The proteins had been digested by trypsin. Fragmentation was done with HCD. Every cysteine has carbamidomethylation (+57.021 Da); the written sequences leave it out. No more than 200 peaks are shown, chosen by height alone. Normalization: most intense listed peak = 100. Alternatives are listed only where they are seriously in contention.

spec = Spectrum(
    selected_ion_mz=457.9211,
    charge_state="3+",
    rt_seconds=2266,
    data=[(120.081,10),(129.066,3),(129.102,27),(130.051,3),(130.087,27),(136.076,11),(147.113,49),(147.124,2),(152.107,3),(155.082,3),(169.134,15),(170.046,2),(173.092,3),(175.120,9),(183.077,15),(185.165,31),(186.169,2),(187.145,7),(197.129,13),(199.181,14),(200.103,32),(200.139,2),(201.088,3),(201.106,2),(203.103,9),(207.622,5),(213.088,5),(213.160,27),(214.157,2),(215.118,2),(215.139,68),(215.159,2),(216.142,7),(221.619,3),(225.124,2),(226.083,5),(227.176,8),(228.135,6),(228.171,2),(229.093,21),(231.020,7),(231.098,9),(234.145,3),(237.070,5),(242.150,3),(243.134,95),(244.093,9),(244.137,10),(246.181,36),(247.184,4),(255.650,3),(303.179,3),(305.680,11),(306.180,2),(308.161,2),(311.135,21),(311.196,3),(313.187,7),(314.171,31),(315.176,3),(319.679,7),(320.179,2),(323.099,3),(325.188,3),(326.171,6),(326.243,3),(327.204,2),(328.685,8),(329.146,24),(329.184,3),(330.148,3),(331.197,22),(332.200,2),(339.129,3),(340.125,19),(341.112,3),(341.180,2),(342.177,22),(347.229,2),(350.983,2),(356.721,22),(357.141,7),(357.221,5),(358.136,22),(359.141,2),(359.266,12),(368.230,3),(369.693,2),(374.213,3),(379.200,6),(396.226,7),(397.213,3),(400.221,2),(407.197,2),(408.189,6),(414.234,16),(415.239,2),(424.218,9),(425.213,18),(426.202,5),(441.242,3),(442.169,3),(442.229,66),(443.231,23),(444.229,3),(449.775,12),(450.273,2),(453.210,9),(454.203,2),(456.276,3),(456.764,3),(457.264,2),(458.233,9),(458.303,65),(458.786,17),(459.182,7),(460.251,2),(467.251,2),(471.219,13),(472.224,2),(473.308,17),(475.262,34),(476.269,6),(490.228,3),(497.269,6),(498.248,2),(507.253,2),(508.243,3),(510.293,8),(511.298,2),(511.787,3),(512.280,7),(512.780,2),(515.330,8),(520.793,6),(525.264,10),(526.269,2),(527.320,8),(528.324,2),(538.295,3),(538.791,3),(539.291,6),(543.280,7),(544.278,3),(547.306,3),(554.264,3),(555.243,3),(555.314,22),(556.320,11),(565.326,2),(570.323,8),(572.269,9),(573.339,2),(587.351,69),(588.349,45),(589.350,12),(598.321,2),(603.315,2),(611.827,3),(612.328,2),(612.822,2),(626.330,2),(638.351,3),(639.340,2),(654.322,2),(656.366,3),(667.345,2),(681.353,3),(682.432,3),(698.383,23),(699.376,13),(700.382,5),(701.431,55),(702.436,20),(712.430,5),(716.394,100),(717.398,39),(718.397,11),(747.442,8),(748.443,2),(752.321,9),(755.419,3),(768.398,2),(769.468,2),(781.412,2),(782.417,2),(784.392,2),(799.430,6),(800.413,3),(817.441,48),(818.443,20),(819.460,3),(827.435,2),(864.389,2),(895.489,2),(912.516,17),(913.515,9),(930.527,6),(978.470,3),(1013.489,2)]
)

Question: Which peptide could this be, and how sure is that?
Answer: LEAQLTENNIVK (near certain)

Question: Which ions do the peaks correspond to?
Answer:
129.10  y1-H2O
130.09  y1-NH3
147.11  y1
173.09  internal EA-CO
183.08  internal EA-H2O
185.17  internal IV-CO
186.17  internal IV-CO iso1
200.10  internal AQ
200.14  internal NI-CO
201.09  internal EA
201.11  internal AQ iso1
203.10  internal TE-CO
213.09  internal TE-H2O
213.16  internal IV
214.16  internal QL-CO
215.14  a2
216.14  a2 iso1
225.12  b2-H2O
226.08  internal EN-H2O
228.14  internal NI
228.17  y2-H2O
229.09  internal NN
231.10  internal TE
242.15  internal QL
243.13  b2
244.09  internal EN
244.14  b2 iso1
246.18  y2
247.18  y2 iso1
311.14  internal EAQ-H2O
313.19  internal AQL
314.17  b3
315.18  b3 iso1
327.20  internal NIV
329.15  internal EAQ
330.15  internal EAQ iso1
340.13  internal ENN-H2O
342.18  internal NNI
358.14  internal ENN
359.14  internal ENN iso1
359.27  y3
400.22  y7-H2O²⁺
414.23  a4
415.24  a4 iso1
424.22  b4-H2O
442.23  b4
443.23  b4 iso1
459.18  internal TENN
471.22  internal ENNI
472.22  internal ENNI iso1
473.31  y4
520.79  y9-H2O²⁺
527.32  a5
528.32  a5 iso1
555.31  b5
556.32  b5 iso1
570.32  y5-NH3
587.35  y5
588.35  y5 iso1
589.35  y5 iso2
638.35  b6-H2O
639.34  b6-NH3
656.37  b6
698.38  y6-H2O
716.39  y6
717.40  y6 iso1
718.40  y6 iso2
799.43  y7-H2O
800.41  y7-NH3
817.44  y7
818.44  y7 iso1
912.52  y8-H2O
913.52  y8-H2O iso1
930.53  y8
1013.49  b9

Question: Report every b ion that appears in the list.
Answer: b2, b3, b4, b5, b6 and b9.

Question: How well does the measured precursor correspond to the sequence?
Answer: That is an error of +0.7 ppm, since the calculated m/z is 457.9208.

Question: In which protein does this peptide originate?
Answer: Prefoldin subunit 6 (PFDN6, O15212), residues 33 to 44.